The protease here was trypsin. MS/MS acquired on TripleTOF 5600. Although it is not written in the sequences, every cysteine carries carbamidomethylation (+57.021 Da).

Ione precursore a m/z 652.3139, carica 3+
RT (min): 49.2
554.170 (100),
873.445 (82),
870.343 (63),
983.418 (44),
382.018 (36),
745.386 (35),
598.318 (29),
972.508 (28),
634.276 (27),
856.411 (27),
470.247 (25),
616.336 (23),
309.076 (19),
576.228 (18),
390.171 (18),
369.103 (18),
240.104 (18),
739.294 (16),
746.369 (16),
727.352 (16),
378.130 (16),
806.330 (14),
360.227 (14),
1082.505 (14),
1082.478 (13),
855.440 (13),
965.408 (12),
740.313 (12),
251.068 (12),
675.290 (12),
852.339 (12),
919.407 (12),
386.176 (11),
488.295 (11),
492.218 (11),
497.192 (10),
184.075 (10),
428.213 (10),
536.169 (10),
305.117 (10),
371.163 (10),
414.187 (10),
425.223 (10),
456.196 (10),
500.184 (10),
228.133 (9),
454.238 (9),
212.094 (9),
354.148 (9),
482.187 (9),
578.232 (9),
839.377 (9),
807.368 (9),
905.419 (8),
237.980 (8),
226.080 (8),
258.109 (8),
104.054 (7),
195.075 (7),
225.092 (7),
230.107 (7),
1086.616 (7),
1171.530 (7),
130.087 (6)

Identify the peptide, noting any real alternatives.
LM[Oxidation]EYGEMLVQEQQNVK
Assignment confidence: 99%
Could also be: nothing close

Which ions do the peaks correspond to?
360.227 -> y3 | 616.336 -> y5 | 745.386 -> y6 | 873.445 -> y7 | 972.508 -> y8 | 390.171 -> b3 | 739.294 -> b6 | 870.343 -> b7 | 983.418 -> b8 | 1082.478 -> b9 | 130.087 -> y1-NH3 | 855.440 -> y7-H2O | 856.411 -> y7-NH3 | 428.213 -> y7-H2O^2 | 839.377 -> y14-NH3^2 | 852.339 -> b7-H2O | 965.408 -> b8-H2O | 104.054 -> M immonium